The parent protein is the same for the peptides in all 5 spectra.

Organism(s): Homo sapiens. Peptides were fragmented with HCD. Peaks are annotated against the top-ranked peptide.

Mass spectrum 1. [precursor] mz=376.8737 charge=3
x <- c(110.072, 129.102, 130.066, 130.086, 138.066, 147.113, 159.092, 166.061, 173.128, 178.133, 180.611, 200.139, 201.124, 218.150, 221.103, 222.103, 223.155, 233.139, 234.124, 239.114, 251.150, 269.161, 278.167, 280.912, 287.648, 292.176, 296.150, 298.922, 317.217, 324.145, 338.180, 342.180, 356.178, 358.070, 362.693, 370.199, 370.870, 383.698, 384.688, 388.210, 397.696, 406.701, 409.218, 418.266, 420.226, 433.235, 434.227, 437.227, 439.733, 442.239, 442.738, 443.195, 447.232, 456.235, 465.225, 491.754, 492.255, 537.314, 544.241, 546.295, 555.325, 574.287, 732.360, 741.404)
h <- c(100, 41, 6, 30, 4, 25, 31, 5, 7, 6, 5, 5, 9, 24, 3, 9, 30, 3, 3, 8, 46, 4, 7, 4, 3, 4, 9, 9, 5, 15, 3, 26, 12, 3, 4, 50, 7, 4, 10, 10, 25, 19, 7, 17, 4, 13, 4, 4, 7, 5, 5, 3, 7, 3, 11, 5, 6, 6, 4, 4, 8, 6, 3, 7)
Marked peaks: 147.113 is y1, 218.150 is y2, 317.217 is y3, 418.266 is y4, 555.325 is y5, 278.167 is y5^2+, 741.404 is y6, 439.733 is y7^2+, 251.150 is b2, 388.210 is b3, 574.287 is b4, 287.648 is b4^2+, 356.178 is b5^2+, 406.701 is b6^2+, 456.235 is b7^2+, 491.754 is b8^2+, 129.102 is y1-H2O, 130.086 is y1-NH3, 200.139 is y2-H2O, 201.124 is y2-NH3, 537.314 is y5-H2O, 269.161 is y5-H2O^2+, 362.693 is y6-NH3^2+, 233.139 is b2-H2O, 370.199 is b3-H2O, 397.696 is b6-H2O^2+, 447.232 is b7-H2O^2+, 223.155 is a2, 546.295 is a4, 370.870 is parent-H2O^3+, 221.103 is HT-H2O internal, 239.114 is HT internal, 296.150 is HW-CO internal, 324.145 is HW internal, 338.180 is HTV internal, 409.218 is HTVA internal, 437.227 is LHW internal, 110.072 is H immonium, 159.092 is W immonium, 492.255 is b8^2+ iso1
Proposed sequence: HLHWHTVAK, 99%

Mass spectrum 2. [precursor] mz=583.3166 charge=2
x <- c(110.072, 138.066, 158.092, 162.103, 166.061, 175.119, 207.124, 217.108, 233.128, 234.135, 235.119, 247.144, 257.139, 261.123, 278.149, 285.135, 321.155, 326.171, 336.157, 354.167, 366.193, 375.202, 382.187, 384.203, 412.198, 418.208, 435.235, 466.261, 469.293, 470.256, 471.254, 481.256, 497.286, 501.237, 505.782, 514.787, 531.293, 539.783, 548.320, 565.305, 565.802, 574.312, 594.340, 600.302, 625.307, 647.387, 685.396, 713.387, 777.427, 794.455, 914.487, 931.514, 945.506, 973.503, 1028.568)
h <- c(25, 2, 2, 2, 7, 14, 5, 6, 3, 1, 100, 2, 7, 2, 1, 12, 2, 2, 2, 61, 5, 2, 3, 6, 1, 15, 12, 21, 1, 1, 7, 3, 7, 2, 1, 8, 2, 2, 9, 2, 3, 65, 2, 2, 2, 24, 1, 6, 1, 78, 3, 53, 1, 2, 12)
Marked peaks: 175.119 is y1, 435.235 is y3, 548.320 is y4, 647.387 is y5, 794.455 is y6, 931.514 is y7, 466.261 is y7^2+, 1028.568 is y8, 514.787 is y8^2+, 235.119 is b2, 158.092 is y1-NH3, 321.155 is y2-NH3, 418.208 is y3-NH3, 531.293 is y4-NH3, 777.427 is y6-NH3, 914.487 is y7-NH3, 217.108 is b2-H2O, 354.167 is b3-H2O, 501.237 is b4-H2O, 600.302 is b5-H2O, 713.387 is b6-H2O, 973.503 is b8-H2O, 207.124 is a2, 574.312 is parent-H2O^2+, 233.128 is PY-CO internal, 247.144 is FV internal, 257.139 is HF-CO internal, 261.123 is PY internal, 285.135 is HF internal, 382.187 is PHF internal, 384.203 is HFV internal, 481.256 is PHFV internal, 497.286 is HFVI internal, 594.340 is PHFVI internal, 110.072 is H immonium
Proposed sequence: HPHFVIPYR, 99%

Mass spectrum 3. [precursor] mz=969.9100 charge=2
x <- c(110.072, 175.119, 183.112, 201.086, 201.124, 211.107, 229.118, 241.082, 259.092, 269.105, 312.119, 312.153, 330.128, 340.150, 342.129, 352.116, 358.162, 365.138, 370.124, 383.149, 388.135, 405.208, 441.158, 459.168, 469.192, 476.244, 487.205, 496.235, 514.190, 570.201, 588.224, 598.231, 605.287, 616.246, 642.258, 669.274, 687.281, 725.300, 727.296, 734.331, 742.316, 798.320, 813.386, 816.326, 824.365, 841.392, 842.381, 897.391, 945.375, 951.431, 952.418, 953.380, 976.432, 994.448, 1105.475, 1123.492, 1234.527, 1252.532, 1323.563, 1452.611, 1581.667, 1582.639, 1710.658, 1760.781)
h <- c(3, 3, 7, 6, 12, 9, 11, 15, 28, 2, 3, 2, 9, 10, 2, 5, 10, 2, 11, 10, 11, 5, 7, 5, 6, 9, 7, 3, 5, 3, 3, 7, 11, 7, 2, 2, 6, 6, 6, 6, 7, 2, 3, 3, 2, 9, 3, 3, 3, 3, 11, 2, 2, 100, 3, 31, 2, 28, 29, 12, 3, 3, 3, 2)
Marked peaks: 175.119 is y1, 405.208 is y3, 476.244 is y4, 605.287 is y5, 734.331 is y6, 897.391 is y7, 994.448 is y8, 1123.492 is y9, 1252.532 is y10, 1323.563 is y11, 1452.611 is y12, 1581.667 is y13, 229.118 is b2, 358.162 is b3, 487.205 is b4, 616.246 is b5, 687.281 is b6, 816.326 is b7, 945.375 is b8, 976.432 is y8-H2O, 1105.475 is y9-H2O, 1234.527 is y10-H2O, 211.107 is b2-H2O, 340.150 is b3-H2O, 469.192 is b4-H2O, 598.231 is b5-H2O, 669.274 is b6-H2O, 798.320 is b7-H2O, 201.124 is a2, 201.086 is EA internal, 241.082 is EE-H2O internal, 259.092 is EE internal, 312.119 is EEA-H2O internal, 330.128 is EEA internal, 370.124 is EEE-H2O internal, 388.135 is EEE internal
Proposed sequence: EVEEEAEEPYEEATER, 99%

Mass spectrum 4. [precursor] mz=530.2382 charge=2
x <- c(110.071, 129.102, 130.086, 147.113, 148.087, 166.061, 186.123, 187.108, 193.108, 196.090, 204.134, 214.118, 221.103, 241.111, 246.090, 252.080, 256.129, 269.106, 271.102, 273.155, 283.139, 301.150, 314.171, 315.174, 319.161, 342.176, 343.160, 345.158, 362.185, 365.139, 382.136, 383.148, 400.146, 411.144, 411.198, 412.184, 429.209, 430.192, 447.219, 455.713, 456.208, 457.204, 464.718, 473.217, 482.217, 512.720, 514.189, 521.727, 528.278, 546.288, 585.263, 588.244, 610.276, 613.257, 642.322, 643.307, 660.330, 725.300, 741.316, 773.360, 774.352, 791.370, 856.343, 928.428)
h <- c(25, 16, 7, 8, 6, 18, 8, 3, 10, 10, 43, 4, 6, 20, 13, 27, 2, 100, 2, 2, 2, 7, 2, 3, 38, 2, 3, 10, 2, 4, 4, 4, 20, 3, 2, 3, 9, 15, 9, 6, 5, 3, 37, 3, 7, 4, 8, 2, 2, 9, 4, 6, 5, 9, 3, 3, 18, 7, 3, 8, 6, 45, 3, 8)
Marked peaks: 147.113 is y1, 204.134 is y2, 319.161 is y3, 447.219 is y4, 546.288 is y5, 660.330 is y6, 791.370 is y7, 928.428 is y8, 464.718 is y8^2+, 269.106 is b2, 400.146 is b3, 514.189 is b4, 613.257 is b5, 741.316 is b6, 856.343 is b7, 129.102 is y1-H2O, 130.086 is y1-NH3, 186.123 is y2-H2O, 187.108 is y2-NH3, 301.150 is y3-H2O, 429.209 is y4-H2O, 430.192 is y4-NH3, 643.307 is y6-NH3, 456.208 is y8-NH3^2+, 382.136 is b3-H2O, 241.111 is a2, 585.263 is a5, 521.727 is parent-NH3^2+, 214.118 is NV internal, 246.090 is MN internal, 342.176 is NVQ internal, 343.160 is VQN[Deamidated] internal, 345.158 is MNV internal, 383.148 is HMN internal, 457.204 is NVQN[Deamidated] internal, 473.217 is MNVQ internal, 482.217 is HMNV internal, 110.071 is H immonium
Proposed sequence: MHMNVQN[Deamidated]GK, 99%

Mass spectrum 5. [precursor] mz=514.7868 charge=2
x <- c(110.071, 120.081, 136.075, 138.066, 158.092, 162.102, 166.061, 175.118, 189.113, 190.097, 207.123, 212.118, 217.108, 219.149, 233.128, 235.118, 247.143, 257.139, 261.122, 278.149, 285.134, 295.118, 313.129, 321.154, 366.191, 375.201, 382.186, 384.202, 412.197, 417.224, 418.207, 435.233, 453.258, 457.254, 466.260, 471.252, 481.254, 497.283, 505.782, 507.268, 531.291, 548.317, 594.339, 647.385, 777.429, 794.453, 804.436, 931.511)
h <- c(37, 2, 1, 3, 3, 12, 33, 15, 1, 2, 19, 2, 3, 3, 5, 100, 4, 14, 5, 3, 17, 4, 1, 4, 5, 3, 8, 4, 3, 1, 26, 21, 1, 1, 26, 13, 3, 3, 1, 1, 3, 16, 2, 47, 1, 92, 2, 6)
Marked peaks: 175.118 is y1, 435.233 is y3, 548.317 is y4, 647.385 is y5, 794.453 is y6, 931.511 is y7, 466.260 is y7^2+, 235.118 is b2, 382.186 is b3, 481.254 is b4, 594.339 is b5, 158.092 is y1-NH3, 321.154 is y2-NH3, 417.224 is y3-H2O, 418.207 is y3-NH3, 531.291 is y4-NH3, 777.429 is y6-NH3, 217.108 is b2-H2O, 207.123 is a2, 453.258 is a4, 505.782 is parent-H2O^2+, 219.149 is FV-CO internal, 233.128 is PY-CO internal, 247.143 is FV internal, 257.139 is HF-CO internal, 261.122 is PY internal, 285.134 is HF internal, 384.202 is HFV internal, 497.283 is HFVI internal, 110.071 is H immonium, 120.081 is F immonium, 136.075 is Y immonium
Proposed sequence: PHFVIPYR, 99%

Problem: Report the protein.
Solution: Amyloid-beta precursor protein (APP, P05067).

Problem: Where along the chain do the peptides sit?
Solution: MHMNVQNGK (43-51), HPHFVIPYR (108-116), PHFVIPYR (109-116), HLHWHTVAK (147-155), EVEEEAEEPYEEATER (253-268).

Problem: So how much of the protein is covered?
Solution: 43 out of 770 residues (6%).